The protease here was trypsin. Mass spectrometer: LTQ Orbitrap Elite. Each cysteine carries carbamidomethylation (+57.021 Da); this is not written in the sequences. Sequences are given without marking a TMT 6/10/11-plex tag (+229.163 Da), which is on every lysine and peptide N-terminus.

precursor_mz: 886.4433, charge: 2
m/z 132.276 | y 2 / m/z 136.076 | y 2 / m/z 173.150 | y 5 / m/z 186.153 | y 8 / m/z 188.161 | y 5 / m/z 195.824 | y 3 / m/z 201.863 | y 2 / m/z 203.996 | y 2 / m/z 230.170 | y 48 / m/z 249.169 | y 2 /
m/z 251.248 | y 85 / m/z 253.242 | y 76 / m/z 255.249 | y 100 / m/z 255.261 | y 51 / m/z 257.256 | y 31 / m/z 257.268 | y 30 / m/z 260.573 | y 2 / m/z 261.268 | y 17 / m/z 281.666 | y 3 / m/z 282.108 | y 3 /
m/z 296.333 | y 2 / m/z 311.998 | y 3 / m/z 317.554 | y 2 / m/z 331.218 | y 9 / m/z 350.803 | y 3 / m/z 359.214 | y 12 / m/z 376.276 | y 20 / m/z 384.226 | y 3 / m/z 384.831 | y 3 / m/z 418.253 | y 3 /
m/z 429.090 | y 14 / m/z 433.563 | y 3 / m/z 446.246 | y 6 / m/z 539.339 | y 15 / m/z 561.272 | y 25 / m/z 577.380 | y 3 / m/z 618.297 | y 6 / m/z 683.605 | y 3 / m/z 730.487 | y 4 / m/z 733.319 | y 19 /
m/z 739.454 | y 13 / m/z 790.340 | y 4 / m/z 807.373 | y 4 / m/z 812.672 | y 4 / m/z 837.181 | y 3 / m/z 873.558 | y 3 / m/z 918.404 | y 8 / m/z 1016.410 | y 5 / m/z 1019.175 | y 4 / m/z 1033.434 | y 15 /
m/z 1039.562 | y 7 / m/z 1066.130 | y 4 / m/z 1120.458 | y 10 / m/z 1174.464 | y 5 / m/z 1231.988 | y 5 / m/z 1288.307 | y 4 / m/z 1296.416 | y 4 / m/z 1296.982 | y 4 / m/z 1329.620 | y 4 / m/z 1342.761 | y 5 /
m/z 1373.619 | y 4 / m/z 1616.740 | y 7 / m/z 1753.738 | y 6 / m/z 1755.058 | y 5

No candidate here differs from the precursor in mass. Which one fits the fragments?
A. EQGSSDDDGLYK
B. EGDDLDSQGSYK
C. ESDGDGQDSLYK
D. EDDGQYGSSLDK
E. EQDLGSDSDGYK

C, sequence ESDGDGQDSLYK.

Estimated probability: 99%
Labelled peaks:
376.276	y1 +K
539.339	y2 +Y
739.454	y4 +SL
1039.562	y7 +GQD
359.214	b1 +E
446.246	b2 +S
561.272	b3 +D
618.297	b4 +G
733.319	b5 +D
790.340	b6 +G
918.404	b7 +Q
1033.434	b8 +D
1120.458	b9 +S
1016.410	b8-NH3
331.218	a1
418.253	a2
136.076	imm(Y)
230.170	intact tag